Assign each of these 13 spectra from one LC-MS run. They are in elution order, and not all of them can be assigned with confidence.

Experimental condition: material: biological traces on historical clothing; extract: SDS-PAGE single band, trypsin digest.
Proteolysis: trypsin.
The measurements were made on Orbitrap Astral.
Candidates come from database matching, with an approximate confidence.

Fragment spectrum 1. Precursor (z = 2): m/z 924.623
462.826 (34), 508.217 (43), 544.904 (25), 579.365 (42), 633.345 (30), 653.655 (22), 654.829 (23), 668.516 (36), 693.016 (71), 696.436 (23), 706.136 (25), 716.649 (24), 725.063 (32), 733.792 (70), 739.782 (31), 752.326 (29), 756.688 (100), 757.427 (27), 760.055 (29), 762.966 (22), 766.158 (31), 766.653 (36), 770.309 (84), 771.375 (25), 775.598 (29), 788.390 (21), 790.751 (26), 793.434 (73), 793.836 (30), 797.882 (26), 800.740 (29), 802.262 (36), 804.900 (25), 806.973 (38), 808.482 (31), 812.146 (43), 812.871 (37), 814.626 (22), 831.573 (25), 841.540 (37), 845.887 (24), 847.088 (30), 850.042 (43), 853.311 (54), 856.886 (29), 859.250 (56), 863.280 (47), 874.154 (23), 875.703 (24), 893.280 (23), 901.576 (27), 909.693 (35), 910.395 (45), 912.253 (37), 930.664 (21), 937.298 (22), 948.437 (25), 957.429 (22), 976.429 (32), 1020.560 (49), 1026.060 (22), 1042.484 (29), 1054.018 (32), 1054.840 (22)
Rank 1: unidentified

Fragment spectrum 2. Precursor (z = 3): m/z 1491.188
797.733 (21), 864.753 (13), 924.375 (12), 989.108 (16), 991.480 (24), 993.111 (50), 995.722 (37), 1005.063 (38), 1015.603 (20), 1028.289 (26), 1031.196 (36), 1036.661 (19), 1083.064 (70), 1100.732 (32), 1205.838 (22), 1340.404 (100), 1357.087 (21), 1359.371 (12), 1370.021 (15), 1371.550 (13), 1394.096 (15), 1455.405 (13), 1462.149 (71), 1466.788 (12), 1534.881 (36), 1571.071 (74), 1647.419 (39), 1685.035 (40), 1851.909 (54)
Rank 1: none found

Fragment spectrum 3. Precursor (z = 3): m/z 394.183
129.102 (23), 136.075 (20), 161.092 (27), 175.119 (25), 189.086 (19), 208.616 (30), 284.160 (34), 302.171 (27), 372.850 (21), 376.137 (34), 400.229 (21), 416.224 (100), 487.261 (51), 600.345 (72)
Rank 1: unassigned

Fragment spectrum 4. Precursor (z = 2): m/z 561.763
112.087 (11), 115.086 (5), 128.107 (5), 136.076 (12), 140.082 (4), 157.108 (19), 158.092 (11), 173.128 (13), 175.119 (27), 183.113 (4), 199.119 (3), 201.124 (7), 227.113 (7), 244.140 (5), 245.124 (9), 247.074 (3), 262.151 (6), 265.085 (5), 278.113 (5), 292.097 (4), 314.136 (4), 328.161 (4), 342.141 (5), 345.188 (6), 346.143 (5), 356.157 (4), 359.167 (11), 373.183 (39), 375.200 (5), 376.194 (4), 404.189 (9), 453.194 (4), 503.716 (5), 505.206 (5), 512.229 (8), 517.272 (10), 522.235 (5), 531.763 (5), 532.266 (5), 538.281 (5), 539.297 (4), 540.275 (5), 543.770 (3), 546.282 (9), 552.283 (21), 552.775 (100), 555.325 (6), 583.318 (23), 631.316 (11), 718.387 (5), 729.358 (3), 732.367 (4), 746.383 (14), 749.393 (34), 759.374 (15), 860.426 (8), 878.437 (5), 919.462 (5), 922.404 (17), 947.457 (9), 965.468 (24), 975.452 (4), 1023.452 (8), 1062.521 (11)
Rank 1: none found

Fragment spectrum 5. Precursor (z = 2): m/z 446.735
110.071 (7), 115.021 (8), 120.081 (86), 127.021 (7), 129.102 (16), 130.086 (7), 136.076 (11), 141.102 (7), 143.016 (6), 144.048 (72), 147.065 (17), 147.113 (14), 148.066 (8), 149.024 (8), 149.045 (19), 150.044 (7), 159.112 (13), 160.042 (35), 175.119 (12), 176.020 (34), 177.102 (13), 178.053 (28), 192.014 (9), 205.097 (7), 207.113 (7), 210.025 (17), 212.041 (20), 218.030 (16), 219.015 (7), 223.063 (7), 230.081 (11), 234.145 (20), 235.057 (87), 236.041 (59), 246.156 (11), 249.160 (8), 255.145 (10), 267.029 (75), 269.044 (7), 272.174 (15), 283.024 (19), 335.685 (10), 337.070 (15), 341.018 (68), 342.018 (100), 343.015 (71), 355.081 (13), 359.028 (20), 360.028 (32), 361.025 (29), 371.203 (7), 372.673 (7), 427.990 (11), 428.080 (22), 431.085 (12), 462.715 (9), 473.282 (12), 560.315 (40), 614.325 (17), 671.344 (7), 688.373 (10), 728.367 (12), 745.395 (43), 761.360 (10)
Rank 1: FGQSNLAR
P(correct): 95%
Formula: C38H61N13O12
Calculated mass: 891.4563 Da
Ion assignments: 120.081: imm(F); 745.395: y7; 560.315: y5; 177.102: a2; 175.119: y1; 473.282: y4; 728.367: y7-NH3; 246.156: y2; 335.685: y6-H2O 2+; 688.373: y6; 205.097: b2; 671.344: y6-NH3

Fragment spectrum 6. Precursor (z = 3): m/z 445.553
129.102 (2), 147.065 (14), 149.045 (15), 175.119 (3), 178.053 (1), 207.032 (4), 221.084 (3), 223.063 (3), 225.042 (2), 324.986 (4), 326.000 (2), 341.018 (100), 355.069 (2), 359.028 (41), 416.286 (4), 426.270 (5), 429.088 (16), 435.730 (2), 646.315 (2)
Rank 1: no reliable match

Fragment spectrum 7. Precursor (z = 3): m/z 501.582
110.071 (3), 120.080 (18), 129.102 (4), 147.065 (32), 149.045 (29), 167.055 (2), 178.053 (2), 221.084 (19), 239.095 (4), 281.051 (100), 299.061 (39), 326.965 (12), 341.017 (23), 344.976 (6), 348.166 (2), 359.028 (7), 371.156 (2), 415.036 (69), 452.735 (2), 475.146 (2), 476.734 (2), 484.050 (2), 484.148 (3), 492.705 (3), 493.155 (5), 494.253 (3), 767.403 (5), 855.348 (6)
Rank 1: unassigned

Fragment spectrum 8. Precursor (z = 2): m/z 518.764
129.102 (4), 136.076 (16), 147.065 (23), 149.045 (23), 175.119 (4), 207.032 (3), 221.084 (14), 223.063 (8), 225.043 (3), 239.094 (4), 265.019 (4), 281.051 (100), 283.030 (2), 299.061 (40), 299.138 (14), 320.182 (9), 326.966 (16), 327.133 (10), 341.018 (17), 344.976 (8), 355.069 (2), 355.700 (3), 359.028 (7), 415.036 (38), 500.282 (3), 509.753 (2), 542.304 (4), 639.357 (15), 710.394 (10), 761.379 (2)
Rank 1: YYAPGGPGVR
P(correct): 80%
Runners-up: other (prob. 20%)
Ion assignments: 136.076: imm(Y); 639.357: y7; 299.138: a2; 710.394: y8; 327.133: b2; 320.182: y7 2+; 175.119: y1; 542.304: y6; 355.700: y8 2+; 509.753: precursor-H2O 2+

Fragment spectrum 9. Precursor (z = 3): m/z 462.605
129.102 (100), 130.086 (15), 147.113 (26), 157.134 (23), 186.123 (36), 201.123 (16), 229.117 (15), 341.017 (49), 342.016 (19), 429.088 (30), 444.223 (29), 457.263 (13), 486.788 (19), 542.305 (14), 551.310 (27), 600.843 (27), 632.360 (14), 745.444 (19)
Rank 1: GKVEVQLDKIEK
P(correct): 98%
Formula: C61H108N16O20
Calculated mass: 1384.7926 Da
Ion assignments: 129.102: y1-H2O; 186.123: b2; 600.843: y10 2+; 551.310: y9 2+; 147.113: y1; 486.788: y8 2+; 745.444: y6; 201.123: int VE-CO; 130.086: y1-NH3; 229.117: int VE; 542.305: y9-H2O 2+; 632.360: y5

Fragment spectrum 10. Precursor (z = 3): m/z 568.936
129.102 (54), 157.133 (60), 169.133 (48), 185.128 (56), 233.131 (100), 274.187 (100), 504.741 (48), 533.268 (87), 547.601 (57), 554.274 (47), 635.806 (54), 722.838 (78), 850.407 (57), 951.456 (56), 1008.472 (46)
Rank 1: M[Oxidation]ISSYVGENKEFER
P(correct): 90%
Formula: C73H113N19O26S
Calculated mass: 1703.7825 Da
Ion assignments: 233.131: a2; 722.838: y12 2+; 547.601: precursor-CH4SO 3+; 951.456: y7; 635.806: y10 2+; 504.741: y8 2+; 554.274: y9 2+; 1008.472: y8

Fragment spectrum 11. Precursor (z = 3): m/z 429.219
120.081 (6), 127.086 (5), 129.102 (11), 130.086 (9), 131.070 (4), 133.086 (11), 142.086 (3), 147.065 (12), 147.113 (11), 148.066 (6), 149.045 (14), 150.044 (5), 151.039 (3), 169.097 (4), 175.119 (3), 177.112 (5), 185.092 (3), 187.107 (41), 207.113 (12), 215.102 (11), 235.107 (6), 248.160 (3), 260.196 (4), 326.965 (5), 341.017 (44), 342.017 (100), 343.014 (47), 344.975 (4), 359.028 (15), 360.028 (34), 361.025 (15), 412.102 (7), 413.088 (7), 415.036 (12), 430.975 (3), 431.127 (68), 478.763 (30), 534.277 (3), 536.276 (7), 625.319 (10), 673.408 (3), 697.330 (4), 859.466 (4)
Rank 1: DVDPGEHYILK
P(correct): 95%
Formula: C58H88N14O19
Calculated mass: 1284.6350 Da
Ion assignments: 187.107: a2; 478.763: y8 2+; 215.102: b2; 147.113: y1; 129.102: y1-H2O; 130.086: y1-NH3; 536.276: y9 2+; 260.196: y2; 859.466: y7; 673.408: y5

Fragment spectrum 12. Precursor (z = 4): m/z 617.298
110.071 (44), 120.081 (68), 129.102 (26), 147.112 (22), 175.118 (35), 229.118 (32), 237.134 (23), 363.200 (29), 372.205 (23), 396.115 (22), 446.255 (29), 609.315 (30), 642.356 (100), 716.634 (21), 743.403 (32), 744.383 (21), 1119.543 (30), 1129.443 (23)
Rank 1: unassigned

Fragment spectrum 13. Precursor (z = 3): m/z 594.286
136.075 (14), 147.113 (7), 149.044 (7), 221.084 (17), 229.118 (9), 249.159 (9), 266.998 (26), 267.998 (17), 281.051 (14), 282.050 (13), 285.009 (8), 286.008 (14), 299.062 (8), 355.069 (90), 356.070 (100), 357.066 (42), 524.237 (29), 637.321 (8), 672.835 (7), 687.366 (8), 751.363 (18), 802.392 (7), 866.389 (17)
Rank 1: unknown